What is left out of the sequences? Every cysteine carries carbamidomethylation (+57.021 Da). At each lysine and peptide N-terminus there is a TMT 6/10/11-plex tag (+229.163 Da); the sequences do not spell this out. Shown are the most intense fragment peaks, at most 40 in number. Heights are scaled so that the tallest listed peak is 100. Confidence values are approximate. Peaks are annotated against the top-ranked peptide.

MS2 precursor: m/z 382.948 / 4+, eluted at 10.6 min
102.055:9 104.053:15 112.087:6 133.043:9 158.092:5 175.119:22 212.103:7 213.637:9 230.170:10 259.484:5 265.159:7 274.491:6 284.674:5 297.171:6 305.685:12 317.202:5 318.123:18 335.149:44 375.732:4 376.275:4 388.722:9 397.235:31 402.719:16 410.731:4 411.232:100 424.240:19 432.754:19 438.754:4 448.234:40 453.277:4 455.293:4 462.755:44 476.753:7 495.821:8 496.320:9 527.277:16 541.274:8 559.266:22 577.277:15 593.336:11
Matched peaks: y1 +R at 175.119, y2 +C at 335.149, y3 +L at 448.234, y4 +E at 577.277, b1 +S at 317.202, b3++ +HR at 305.685, b5++ +PN at 411.232, b5+++ at 274.491, b6++ +M at 476.753, b7++ +E at 541.274, y1-NH3 at 158.092, y2-NH3 at 318.123, y4-H2O at 559.266, b3-NH3 at 593.336, b3-NH3++ at 297.171, b5-NH3++ at 402.719, internal-PN at 212.103, imm. E at 102.055, imm. M at 104.053, imm. R-NH3 at 112.087, imm. C(cam) at 133.043, whole tag at 230.170
Ranked matches:
- SHRPNMELCR (very high)
Modified residues: only the fixed ones
Share of listed intensity explained: 66%
Bond coverage: 7 of 9
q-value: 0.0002
From protein: Tektin-4 (TEKT4, Q8WW24)
Protein's organism: Homo sapiens
Measured neutral mass: 1527.763 Da
Order taken from the database: H2-R3, P4-N5

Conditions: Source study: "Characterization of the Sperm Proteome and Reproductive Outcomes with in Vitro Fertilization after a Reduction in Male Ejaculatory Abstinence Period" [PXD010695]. Sample: Homo sapiens. Sample conditions: material: sperm from semen; clinical group: normal. Proteins were subjected to digestion with trypsin. Instrument = Orbitrap Fusion; fragmentation = HCD.